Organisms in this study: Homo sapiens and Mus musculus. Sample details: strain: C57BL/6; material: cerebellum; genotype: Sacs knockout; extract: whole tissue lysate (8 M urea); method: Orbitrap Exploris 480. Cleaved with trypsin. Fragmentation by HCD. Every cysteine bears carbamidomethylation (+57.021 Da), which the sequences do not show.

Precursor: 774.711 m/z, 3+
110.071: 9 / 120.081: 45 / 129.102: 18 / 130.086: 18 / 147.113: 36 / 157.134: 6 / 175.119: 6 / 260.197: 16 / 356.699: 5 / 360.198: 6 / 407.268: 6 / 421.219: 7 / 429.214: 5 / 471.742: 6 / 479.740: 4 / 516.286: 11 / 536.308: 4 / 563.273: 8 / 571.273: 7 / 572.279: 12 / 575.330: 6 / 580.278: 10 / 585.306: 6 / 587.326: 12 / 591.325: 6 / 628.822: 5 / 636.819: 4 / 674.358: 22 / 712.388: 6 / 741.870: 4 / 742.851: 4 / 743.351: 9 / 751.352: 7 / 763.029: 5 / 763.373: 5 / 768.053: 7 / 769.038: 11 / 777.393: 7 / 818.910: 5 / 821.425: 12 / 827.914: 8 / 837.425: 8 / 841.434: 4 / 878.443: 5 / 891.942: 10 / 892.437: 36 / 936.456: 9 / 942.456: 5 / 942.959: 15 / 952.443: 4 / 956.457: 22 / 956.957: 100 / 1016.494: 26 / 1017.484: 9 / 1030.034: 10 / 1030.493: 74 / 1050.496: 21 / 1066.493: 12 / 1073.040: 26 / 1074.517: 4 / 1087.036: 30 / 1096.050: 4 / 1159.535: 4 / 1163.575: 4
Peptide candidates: not identified
Measured neutral mass: 2321.111 Da